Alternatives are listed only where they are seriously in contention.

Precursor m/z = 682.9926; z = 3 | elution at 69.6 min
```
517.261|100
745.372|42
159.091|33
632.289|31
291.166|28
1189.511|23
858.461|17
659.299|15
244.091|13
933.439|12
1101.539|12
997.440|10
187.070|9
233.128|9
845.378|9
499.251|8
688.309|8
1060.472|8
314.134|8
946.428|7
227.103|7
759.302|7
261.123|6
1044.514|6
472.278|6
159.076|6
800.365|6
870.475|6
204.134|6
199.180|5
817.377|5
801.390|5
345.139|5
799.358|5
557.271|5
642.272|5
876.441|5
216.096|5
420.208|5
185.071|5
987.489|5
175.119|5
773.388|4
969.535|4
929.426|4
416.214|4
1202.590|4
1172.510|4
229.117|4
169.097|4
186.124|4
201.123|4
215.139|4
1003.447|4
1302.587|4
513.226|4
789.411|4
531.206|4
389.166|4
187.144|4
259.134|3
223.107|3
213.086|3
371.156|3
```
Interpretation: KTADNEWTGGEILDPESGK
ID confidence: secure, 99%
Error: +0.9 ppm; Share of listed intensity explained: 74%; From protein: DUF2147 domain-containing protein (Rmet_3075, Q1LIS9); Position in protein: 99-117; Species: Cupriavidus metallidurans; Measured neutral mass: 2045.956 Da; Stretches of unproven order: K1-D4, N5-E6, G18-K19
Peak assignments:
- y2 +GK, 204.134
- y3 +S, 291.166
- y4 +E, 420.208
- y5 +P, 517.261
- y5++, 259.134
- y6 +D, 632.289
- y7 +L, 745.372
- y8 +I, 858.461
- y10 +GE, 1044.514
- y11 +G, 1101.539
- y12 +T, 1202.590
- b4, 416.214
- b6 +NE, 659.299
- b7 +W, 845.378
- b8 +T, 946.428
- b9 +G, 1003.447
- b10 +G, 1060.472
- b11 +E, 1189.511
- b12 +I, 1302.587
- y2-H2O, 186.124
- y5-H2O, 499.251
- b5-NH3, 513.226
- b6-NH3, 642.272
- internal TG, 159.076
- internal AD, 187.070
- internal LD-CO, 201.123
- internal DP, 213.086
- internal TGG, 216.096
- internal PE, 227.103
- internal LD, 229.117
- internal NE, 244.091
- internal PES, 314.134
- internal TGGE, 345.139
- internal PESG, 371.156
- imm W, 159.091

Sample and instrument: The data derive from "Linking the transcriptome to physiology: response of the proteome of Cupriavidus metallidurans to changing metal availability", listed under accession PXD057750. Taxon: Cupriavidus metallidurans CH34. Experimental condition: medium: Tris-buffered mineral salt medium with sodium gluconate. Enzymatic digestion was performed using trypsin. Note that the data were acquired on Orbitrap Exploris 480 with HCD fragmentation.